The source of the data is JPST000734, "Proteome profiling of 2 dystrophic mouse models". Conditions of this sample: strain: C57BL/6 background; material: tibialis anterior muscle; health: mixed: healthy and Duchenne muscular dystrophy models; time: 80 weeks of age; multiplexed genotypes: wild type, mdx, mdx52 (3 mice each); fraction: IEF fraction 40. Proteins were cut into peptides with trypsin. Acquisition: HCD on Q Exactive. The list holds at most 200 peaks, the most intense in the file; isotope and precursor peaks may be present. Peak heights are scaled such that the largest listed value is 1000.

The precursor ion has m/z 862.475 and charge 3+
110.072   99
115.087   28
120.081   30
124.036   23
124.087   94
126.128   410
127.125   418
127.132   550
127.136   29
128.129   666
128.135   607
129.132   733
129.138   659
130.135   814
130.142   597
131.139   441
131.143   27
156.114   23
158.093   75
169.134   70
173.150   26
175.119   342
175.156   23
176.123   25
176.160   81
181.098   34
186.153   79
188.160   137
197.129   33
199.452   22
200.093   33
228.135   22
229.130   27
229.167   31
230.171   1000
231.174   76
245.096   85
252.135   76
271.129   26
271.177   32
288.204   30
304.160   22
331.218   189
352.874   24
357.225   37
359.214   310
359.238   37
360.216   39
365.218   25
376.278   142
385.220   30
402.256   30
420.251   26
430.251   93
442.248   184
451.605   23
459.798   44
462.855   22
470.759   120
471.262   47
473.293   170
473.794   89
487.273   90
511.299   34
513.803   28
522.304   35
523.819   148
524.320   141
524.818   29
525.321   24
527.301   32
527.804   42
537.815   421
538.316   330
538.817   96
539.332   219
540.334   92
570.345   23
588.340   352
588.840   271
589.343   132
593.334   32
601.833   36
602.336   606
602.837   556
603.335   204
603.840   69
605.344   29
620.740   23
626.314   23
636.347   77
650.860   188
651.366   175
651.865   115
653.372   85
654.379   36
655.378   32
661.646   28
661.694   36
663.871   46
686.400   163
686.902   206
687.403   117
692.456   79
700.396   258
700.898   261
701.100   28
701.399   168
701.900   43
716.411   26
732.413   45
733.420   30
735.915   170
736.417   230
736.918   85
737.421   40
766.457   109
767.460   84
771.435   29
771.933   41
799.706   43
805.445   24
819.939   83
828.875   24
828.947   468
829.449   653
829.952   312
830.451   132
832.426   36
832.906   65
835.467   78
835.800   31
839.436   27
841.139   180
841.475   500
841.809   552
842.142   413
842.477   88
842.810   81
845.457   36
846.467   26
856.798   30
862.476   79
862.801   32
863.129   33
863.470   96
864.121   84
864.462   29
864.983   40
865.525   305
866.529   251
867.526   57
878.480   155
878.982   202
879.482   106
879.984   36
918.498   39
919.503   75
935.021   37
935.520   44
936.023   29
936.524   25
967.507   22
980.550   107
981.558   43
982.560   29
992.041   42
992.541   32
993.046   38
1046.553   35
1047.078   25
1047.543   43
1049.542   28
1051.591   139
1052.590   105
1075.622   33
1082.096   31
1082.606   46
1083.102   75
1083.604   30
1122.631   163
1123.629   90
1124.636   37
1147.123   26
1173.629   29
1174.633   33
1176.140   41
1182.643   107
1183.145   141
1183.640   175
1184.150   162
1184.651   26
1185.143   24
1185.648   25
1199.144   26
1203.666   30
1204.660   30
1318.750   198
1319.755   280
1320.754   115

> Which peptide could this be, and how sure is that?
- [TMT6plex]-EAGTK[TMT6plex]EEPVAADVINPM[Oxidation]ALR (prob. 99%)

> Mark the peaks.
230.171 = intact tag, 130.135 = reporter ion, 129.132 = reporter ion, 128.129 = reporter ion, 129.138 = reporter ion, 829.449 = b12^2 iso1, 128.135 = reporter ion, 602.336 = b7^2, 130.142 = reporter ion, 602.837 = b7^2 iso1, 841.809 = precursor-CH4SO^3 iso2, 127.132 = reporter ion, 841.475 = precursor-CH4SO^3 iso1, 828.947 = b12^2, 131.139 = reporter ion, 537.815 = b6^2, 127.125 = reporter ion, 842.142 = precursor-CH4SO^3 iso3, 126.128 = reporter ion, 175.119 = y1, 538.316 = b6^2 iso1, 829.952 = b12^2 iso2, 359.214 = b1, 865.525 = y8-CH4SO, 1319.755 = y13-CH4SO iso1, 700.898 = b9^2 iso1, 700.396 = b9^2, 866.529 = y8-CH4SO iso1, 736.417 = b10^2 iso1, 539.332 = y5-CH4SO, 603.335 = b7^2 iso2, 878.982 = b13^2 iso1, 1318.750 = y13-CH4SO, 331.218 = a1, 650.860 = b8^2, 841.139 = precursor-CH4SO^3, 651.366 = b8^2 iso1, 735.915 = b10^2, 473.293 = b5^2, 701.399 = b9^2 iso2, 1122.631 = y11-CH4SO, 878.480 = b13^2, 1051.591 = y10-CH4SO, 830.451 = b12^2 iso3, 651.865 = b8^2 iso2, 1320.754 = y13-CH4SO iso2, 766.457 = y7-CH4SO, 980.550 = y9-CH4SO, 879.482 = b13^2 iso2, 1052.590 = y10-CH4SO iso1, 538.817 = b6^2 iso2, 430.251 = b2, 540.334 = y5-CH4SO iso1, 487.273 = b3, 1123.629 = y11-CH4SO iso1, 473.794 = b5^2 iso1, 653.372 = y6-CH4SO, 736.918 = b10^2 iso2, 767.460 = y7-CH4SO iso1, 819.939 = b12-H2O^2, 862.476 = precursor^3, 231.174 = intact tag iso1, 158.093 = y1-NH3, 603.840 = b7^2 iso3, 867.526 = y8-CH4SO iso2, 935.520 = b14^2 iso1, 701.900 = b9^2 iso3, 981.558 = y9-CH4SO iso1, 992.041 = b15^2, 771.933 = b11^2 iso1, 737.421 = b10^2 iso3, 360.216 = b1 iso1, 993.046 = b15^2 iso2, 1124.636 = y11-CH4SO iso2, 935.021 = b14^2, 359.238 = y3, 654.379 = y6-CH4SO iso1, 879.984 = b13^2 iso3, 992.541 = b15^2 iso1, 271.177 = y2-NH3, 593.334 = b7-H2O^2, 1203.666 = b7, 856.798 = precursor-NH3^3, 1204.660 = b7 iso1, 402.256 = a2, 288.204 = y2, 982.560 = y9-CH4SO iso2, 127.136 = reporter ion, 936.023 = b14^2 iso2, 771.435 = b11^2, 131.143 = reporter ion, 176.123 = y1 iso1, 936.524 = b14^2 iso3

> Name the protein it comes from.
U4/U6.U5 tri-snRNP-associated protein 1 (Sart1, Q9Z315), residues 143 to 162.

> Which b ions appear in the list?
b1, b2, b3, b5, b6, b7, b8, b9, b10, b11, b12, b13, b14 and b15.

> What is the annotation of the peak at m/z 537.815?
m/z 537.815 is labelled b6^2, which refers to the first 6 residues (EAGTKE), charge 2+.

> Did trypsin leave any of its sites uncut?
1 altogether: after K5.